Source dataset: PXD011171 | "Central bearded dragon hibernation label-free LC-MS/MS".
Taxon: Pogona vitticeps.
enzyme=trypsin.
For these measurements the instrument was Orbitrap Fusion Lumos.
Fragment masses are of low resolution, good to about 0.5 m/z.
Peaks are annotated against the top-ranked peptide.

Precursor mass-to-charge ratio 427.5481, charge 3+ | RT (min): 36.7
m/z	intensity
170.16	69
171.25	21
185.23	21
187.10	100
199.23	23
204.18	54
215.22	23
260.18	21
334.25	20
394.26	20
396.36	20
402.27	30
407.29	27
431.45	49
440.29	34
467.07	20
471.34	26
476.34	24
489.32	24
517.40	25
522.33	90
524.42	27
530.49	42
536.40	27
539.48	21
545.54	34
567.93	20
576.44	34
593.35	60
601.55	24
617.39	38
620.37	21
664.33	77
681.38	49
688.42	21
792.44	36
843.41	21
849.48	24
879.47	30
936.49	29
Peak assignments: y2-NH3 187.10, b4 522.33, b6 664.33, b5 593.35, y2 204.18, b8-H2O^2+ 431.45, b10-H2O^2+ 530.49, y6 617.39, b7 792.44, b8^2+ 440.29, y4 402.27, b8 879.47, b3 407.29, y5-H2O 471.34, y5 489.32, y7 688.42, b2 260.18, b10^2+ 539.48, b11^2+ or y11-H2O^2+ 567.93
Rank 1: KMFDAAKSPTGQ
Chance of being right: 0.99
Calculated mass: 1279.6231 Da | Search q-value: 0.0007 | Protein match: Troponin I, slow skeletal muscle (TNNI1, A0ABM5G6G3) | Protein's organism: Pogona vitticeps | Order not fixed by the main ion series: K1-M2, P9-T10, G11-Q12